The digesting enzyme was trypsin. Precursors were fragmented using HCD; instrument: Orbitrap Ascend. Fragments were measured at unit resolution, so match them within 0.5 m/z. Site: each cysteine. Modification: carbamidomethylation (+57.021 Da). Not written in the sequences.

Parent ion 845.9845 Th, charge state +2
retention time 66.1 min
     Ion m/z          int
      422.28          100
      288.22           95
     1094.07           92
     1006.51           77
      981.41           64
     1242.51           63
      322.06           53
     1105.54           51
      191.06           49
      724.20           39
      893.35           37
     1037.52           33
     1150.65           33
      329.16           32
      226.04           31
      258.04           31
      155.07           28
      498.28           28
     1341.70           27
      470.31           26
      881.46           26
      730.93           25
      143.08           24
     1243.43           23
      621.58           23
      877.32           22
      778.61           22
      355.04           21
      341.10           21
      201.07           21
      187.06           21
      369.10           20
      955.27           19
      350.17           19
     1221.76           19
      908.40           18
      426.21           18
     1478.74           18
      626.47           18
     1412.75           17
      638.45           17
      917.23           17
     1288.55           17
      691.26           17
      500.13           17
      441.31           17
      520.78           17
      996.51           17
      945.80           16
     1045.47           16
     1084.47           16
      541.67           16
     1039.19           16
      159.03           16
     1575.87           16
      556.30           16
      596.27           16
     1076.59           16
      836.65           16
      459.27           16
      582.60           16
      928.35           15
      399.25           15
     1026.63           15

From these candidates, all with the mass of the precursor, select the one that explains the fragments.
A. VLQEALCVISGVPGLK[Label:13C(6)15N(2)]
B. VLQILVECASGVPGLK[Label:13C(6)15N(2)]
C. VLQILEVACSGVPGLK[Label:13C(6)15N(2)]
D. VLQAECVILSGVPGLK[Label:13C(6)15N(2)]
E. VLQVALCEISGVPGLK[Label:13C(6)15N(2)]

A. Matching the b and y ions to the spectrum gives 12 for A, 7 for B, 6 for C, 8 for D and 7 for E.

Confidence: confident
Fragment ions:
155.07	y1
422.28	y4
778.61	y8
1037.52	y10
1150.65	y11
1221.76	y12
1478.74	y14
341.10	b3
470.31	b4
1026.63	b9
730.93	y14-H2O^2
626.47	a6